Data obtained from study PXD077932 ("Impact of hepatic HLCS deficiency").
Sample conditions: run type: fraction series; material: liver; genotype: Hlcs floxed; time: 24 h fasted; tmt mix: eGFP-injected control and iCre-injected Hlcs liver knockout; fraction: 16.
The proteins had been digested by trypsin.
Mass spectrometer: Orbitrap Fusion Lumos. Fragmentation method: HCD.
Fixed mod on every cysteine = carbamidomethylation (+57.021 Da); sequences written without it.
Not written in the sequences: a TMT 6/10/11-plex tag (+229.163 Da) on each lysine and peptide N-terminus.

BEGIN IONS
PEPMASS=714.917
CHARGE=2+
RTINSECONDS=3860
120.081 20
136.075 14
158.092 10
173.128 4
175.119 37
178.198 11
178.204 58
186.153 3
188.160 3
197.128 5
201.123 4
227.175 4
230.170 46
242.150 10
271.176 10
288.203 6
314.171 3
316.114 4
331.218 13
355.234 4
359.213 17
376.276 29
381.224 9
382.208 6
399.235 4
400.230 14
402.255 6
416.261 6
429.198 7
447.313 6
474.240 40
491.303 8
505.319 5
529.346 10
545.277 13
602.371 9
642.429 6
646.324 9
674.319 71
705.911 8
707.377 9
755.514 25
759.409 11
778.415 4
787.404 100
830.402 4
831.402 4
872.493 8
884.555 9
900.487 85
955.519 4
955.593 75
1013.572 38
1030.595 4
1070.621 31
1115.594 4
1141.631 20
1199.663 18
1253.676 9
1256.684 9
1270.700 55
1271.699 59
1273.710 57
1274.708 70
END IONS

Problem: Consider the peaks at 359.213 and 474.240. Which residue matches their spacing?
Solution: Here the gap is 115.027, a match for aspartate (D) with its residue mass of 115.027.

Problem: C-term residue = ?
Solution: Residue: arginine (R).

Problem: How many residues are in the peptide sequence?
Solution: 10 residues in total.

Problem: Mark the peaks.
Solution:
m/z 175.119: y1
m/z 288.203: y2
m/z 416.261: y3
m/z 529.346: y4
m/z 642.429: y5
m/z 755.514: y6
m/z 884.555: y7
m/z 955.593: y8
m/z 1070.621: y9
m/z 359.213: b1
m/z 474.240: b2
m/z 545.277: b3
m/z 674.319: b4
m/z 787.404: b5
m/z 900.487: b6
m/z 1013.572: b7
m/z 1141.631: b8
m/z 158.092: y1-NH3
m/z 271.176: y2-NH3
m/z 399.235: y3-NH3
m/z 331.218: a1
m/z 646.324: a4
m/z 759.409: a5
m/z 872.493: a6
m/z 705.911: precursor-H2O^2+
m/z 227.175: int LL
m/z 242.150: int LQ
m/z 314.171: int AEL
m/z 316.114: int DAE
m/z 355.234: int LLQ
m/z 429.198: int DAEL
m/z 230.170: tag ion

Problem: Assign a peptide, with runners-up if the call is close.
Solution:
  EDAELLLQIR, probability 99%

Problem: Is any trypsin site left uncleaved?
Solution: Zero missed sites.